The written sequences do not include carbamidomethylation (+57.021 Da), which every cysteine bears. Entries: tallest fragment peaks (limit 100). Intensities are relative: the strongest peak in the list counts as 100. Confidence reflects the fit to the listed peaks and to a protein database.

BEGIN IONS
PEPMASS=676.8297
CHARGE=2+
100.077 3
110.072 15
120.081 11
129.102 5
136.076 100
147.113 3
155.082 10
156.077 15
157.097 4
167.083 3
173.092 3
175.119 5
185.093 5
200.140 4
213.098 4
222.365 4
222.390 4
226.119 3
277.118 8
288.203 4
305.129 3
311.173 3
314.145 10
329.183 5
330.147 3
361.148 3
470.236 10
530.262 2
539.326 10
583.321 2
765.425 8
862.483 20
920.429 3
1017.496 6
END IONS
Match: ATYPSYSIGVTGH
Estimated probability: 99%
Modified residues: none
Precursor mass error: +3.0 ppm
Intensity explained: 64%
Bond coverage: 7 of 12
Protein's organism: Sordaria macrospora
Neutral mass: 1351.645 Da
Assigned peaks:
136.08,imm(Y)
110.07,imm(H)
156.08,y1
314.15,y3
155.08,b2-H2O
470.24,y5
1017.50,y10
129.10,int GV-CO
185.09,int PS
157.10,int GV
213.10,y2
173.09,b2
167.08,int PS-H2O
583.32,y6

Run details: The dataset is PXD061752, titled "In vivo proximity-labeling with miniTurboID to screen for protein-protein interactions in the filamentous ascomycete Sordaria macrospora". Derived from Sordaria macrospora. Mycelium grown 3 days in BMM, biotin pulse; lysis, Strep-Tactin affinity capture of biotinylated proteins, SDS-PAGE, in-gel trypsin digestion, C18 StageTips; nanoLC C18 on Q Exactive HF, data-dependent top10 HCD; MaxQuant LFQ. The sample: material: mycelium, biotin affinity-enriched proteins; medium: Biomalt maize medium. Peptides were produced with trypsin as the protease. Recorded on Q Exactive HF. Multiply charged fragments may be listed at their singly charged m/z, since the data were charge-deconvoluted.